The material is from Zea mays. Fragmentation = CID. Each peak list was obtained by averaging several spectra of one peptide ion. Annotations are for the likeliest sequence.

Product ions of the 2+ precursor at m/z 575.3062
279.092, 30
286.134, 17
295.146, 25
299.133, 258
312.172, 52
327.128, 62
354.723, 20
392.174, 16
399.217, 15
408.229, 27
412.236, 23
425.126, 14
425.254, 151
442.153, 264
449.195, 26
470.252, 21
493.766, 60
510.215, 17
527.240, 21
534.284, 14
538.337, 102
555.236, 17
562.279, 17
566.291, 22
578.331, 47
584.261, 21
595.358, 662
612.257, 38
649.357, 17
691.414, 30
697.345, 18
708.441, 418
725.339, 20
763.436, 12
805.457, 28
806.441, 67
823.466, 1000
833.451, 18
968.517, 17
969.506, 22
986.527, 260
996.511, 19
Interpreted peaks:
- 312.172: y2
- 425.254: y3
- 538.337: y4
- 595.358: y5
- 708.441: y6
- 354.723: y6^2
- 823.466: y7
- 412.236: y7^2
- 986.527: y8
- 493.766: y8^2
- 327.128: b2
- 442.153: b3
- 555.236: b4
- 612.257: b5
- 725.339: b6
- 295.146: y2-NH3
- 408.229: y3-NH3
- 578.331: y5-NH3
- 691.414: y6-NH3
- 805.457: y7-H2O
- 806.441: y7-NH3
- 968.517: y8-H2O
- 969.506: y8-NH3
- 299.133: a2
- 527.240: a4
- 584.261: a5
- 697.345: a6
- 566.291: precursor-H2O^2
- 279.092: int(YD)
- 286.134: int(DLG)
- 392.174: int(YDL)
- 399.217: int(DLGI)
- 449.195: int(YDLG)
Peptide matches:
#1 YYDLGILHR, probability 99%
Theoretical neutral mass: 1148.5978 Da; Share of listed intensity explained: 96%; Order not shown by the fragments: H8-R9